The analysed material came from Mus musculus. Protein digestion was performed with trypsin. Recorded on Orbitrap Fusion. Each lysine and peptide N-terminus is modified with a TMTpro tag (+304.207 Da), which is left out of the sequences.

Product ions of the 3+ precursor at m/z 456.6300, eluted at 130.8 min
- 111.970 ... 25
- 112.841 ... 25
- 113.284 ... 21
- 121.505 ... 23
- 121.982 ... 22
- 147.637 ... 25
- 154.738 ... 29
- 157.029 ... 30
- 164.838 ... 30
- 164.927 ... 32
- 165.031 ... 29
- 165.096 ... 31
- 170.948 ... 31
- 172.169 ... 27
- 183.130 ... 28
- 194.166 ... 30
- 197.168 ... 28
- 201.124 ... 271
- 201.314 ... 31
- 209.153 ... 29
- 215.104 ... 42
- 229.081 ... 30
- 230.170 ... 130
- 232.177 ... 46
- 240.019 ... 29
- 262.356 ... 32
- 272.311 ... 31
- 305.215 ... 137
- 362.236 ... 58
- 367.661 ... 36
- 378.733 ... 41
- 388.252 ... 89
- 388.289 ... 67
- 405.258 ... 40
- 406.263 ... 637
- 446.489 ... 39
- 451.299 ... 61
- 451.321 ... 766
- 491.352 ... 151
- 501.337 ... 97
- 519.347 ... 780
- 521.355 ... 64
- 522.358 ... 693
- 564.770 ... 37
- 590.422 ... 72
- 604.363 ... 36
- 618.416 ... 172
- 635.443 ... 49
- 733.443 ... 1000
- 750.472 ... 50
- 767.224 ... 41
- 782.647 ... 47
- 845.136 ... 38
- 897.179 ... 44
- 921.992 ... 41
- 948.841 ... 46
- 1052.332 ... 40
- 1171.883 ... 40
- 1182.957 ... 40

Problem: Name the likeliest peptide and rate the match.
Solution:
1. TLVDIAK (prob. 95%)

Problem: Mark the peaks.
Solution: 215.104 [VD internal] | 305.215 [tag ion] | 406.263 [b1] | 451.321 [y1] | 491.352 [a2] | 501.337 [b2-18] | 519.347 [b2] | 522.358 [y2] | 590.422 [a3] | 618.416 [b3] | 635.443 [y3] | 733.443 [b4] | 750.472 [y4]

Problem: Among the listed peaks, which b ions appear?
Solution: b1, b2, b3 and b4.